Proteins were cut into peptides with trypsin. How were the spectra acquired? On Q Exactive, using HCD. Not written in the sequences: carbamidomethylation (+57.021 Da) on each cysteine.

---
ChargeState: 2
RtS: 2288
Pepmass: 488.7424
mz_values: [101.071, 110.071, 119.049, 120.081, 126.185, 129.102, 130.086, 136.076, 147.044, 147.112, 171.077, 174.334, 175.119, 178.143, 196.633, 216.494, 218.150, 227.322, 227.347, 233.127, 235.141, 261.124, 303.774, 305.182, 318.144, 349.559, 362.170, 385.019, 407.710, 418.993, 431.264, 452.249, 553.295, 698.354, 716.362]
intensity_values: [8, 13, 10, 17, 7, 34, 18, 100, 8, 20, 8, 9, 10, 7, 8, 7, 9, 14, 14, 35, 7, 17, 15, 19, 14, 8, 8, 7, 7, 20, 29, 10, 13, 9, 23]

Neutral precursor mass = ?
The expression (m/z − 1.00728) × 2 evaluates to 975.470 Da.

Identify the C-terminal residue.
Residue: lysine (K).

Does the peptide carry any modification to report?
No modification to report.

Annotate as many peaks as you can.
147.112: y1 +K, 218.150: y2 +A, 305.182: y3 +S, 452.249: y4 +F, 553.295: y5 +T, 716.362: y6 +Y, 261.124: b2 +YP, 129.102: y1-18, 130.086: y1-17, 698.354: y6-18, 233.127: a2, 362.170: internal-PYT, 120.081: immonium F, 136.076: immonium Y

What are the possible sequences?
YPYTFSAK [very high]